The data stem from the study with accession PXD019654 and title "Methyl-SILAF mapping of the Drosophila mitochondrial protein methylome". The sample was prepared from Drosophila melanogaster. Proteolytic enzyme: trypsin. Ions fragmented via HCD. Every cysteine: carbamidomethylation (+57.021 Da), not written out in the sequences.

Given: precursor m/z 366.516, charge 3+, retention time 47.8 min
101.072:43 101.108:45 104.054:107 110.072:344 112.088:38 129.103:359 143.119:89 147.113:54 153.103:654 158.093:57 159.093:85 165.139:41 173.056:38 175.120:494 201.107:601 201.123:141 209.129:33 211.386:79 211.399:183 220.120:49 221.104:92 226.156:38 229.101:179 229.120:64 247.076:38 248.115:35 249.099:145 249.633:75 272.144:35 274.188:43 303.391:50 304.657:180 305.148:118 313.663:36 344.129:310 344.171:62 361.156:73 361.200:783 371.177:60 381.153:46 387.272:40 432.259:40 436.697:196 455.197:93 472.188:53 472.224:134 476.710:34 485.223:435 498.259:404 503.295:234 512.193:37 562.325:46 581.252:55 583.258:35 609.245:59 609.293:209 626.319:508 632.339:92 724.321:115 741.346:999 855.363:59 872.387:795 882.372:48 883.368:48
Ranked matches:
1. KPMDQHWR (confidence 0.99)
PTMs: none
Formula: C48H72N16O12S
Calculated monoisotopic mass: 1096.5236 Da
Share of listed intensity explained: 72%
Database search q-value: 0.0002
From protein: Succinate dehydrogenase [ubiquinone] flavoprotein subunit, mitochondrial (SdhA, Q94523)
Location: 614-621
Observed mass: 1096.526 Da
Peak annotations:
immonium Q 101.07
a(1) 101.11
immonium M 104.05
immonium H 110.07
immonium R-NH3 112.09
y(1)-NH3 158.09
immonium W 159.09
y(1) 175.12
internal PM-CO 201.11
b(2)-NH3 209.13
b(2) 226.16
internal PM 229.10
internal MD 247.08
y(3)²⁺ 249.63
y(4)-NH3²⁺ 305.15
y(4)²⁺ 313.66
internal PMD 344.13
y(2)-NH3 344.17
y(2) 361.20
y(5)²⁺ 371.18
internal DQH 381.15
y(6)²⁺ 436.70
b(4)-NH3 455.20
internal PMDQ 472.19
b(4) 472.22
y(7)-NH3²⁺ 476.71
y(7)²⁺ 485.22
y(3) 498.26
internal MDQH 512.19
b(5)-NH3 583.26
internal PMDQH 609.25
y(4)-NH3 609.29
y(4) 626.32
y(5)-NH3 724.32
y(5) 741.35
y(6)-NH3 855.36
y(6) 872.39